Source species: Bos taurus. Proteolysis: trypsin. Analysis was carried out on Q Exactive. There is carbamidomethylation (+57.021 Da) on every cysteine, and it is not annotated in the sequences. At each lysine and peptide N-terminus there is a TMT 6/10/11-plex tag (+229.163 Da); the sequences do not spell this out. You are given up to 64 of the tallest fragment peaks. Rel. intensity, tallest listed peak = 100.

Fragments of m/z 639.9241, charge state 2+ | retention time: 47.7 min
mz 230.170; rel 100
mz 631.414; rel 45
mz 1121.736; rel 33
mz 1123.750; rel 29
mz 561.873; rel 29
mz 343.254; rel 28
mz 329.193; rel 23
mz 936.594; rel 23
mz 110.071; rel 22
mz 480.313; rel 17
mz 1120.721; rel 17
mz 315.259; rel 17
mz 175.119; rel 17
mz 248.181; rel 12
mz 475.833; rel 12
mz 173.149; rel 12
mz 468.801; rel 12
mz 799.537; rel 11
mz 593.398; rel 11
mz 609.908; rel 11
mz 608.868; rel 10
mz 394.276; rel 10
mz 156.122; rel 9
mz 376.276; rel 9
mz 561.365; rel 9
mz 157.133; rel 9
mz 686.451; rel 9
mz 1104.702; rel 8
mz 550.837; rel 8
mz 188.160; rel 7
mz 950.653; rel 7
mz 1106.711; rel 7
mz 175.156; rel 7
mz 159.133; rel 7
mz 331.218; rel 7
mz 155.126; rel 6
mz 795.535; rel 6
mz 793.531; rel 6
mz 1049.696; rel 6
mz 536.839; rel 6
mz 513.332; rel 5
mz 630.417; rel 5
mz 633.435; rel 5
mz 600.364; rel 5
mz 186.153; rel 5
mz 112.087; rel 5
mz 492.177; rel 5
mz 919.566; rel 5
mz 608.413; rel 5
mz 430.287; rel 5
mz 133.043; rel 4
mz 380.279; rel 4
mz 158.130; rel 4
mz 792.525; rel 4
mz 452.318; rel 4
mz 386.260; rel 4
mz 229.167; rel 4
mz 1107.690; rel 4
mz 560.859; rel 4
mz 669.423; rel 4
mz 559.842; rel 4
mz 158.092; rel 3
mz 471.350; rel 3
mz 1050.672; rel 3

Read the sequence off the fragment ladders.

Precursor: m/z 639.9241; charge: 2+; neutral mass: 1277.834 Da.

y ladder (C-terminus first), start = water + proton (19.018):
y1 175.119: +156.101 = R
y3 329.193: +154.074 = maybe G + P; order not shown
y4 686.451: +357.258 = K(+229.16)
y5 799.537: +113.086 = L/I
y6 936.594: +137.057 = H
From: last y ion; to: whole peptide (MH+); difference: 342.25 = L/I with the terminal +229.16

Reading from the N-terminal end, the b series starts at a proton (1.007):
b1 343.254: +342.247 = L/I with the terminal +229.16
b2 480.313: +137.059 = H
b3 593.398: +113.085 = L/I
b4 950.653: +357.255 = K(+229.16)
Final b -> MH+ less water: 310.18 = a stretch that the mass alone does not identify

The steps fix LHLK{154.074}R, where a mass stands for residues that they leave open. L is written for L/I.

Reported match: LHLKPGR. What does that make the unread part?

PG accounts for the 154.074 gap (calc. 154.074).
Total: 1277.834 Da calculated, 1277.834 Da from the precursor.

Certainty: highly likely, 95%
Labelled peaks: 110.071 [imm H]; 112.087 [imm R-NH3]; 158.092 [y1-NH3]; 175.119 [y1]; 230.170 [intact tag]; 315.259 [a1]; 329.193 [y3]; 343.254 [b1]; 452.318 [a2]; 468.801 [y6²⁺]; 475.833 [b4²⁺]; 480.313 [b2]; 593.398 [b3]; 631.414 [p-NH3²⁺]; 669.423 [y4-NH3]; 686.451 [y4]; 799.537 [y5]; 919.566 [y6-NH3]; 936.594 [y6]; 950.653 [b4]